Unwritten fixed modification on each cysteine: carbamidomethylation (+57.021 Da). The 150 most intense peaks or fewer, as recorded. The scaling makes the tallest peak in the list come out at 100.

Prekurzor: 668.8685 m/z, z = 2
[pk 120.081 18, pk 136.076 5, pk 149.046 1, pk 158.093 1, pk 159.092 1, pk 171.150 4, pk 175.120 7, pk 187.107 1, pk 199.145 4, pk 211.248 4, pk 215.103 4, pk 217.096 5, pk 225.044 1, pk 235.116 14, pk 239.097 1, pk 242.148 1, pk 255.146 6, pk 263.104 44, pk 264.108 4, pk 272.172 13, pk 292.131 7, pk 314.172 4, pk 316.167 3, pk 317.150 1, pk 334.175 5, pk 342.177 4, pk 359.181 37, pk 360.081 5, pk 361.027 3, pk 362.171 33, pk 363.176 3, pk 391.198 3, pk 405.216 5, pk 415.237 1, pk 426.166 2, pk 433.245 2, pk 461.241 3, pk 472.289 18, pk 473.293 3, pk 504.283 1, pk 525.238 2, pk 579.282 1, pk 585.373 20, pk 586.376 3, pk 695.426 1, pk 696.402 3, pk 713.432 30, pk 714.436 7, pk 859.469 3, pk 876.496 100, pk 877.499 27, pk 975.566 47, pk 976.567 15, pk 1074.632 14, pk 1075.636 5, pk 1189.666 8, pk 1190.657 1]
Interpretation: FDVVYQLLSPR [99%]
Elemental formula: C63H97N15O17
Monoisotopic mass: 1335.7187 Da
Mass error: +2.8 ppm
Cleavages seen: 9 of 10
Residues whose order the peaks leave open: L8-S9
Peak annotations:
* 175.120 = y1
* 272.172 = y2
* 472.289 = y4
* 585.373 = y5
* 713.432 = y6
* 876.496 = y7
* 975.566 = y8
* 1074.632 = y9
* 1189.666 = y10
* 263.104 = b2
* 362.171 = b3
* 461.241 = b4
* 158.093 = y1-NH3
* 255.146 = y2-NH3
* 342.177 = y3-NH3
* 695.426 = y6-H2O
* 696.402 = y6-NH3
* 859.469 = y7-NH3
* 334.175 = a3
* 433.245 = a4
* 171.150 = int VV-CO
* 187.107 = int DV-CO
* 199.145 = int VV
* 215.103 = int DV
* 292.131 = int YQ
* 314.172 = int DVV
* 391.198 = int VYQ
* 405.216 = int YQL
* 504.283 = int VYQL
* 120.081 = imm. F
* 136.076 = imm. Y
* 264.108 = b2 isotope
* 363.176 = b3 isotope
* 473.293 = y4 isotope
* 586.376 = y5 isotope
* 714.436 = y6 isotope
* 877.499 = y7 isotope
* 976.567 = y8 isotope
* 1075.636 = y9 isotope

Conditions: The sample was obtained from Brucella abortus. The sample: strain: 104-M; material: cells. The protease used was trypsin. The instrument was Q Exactive.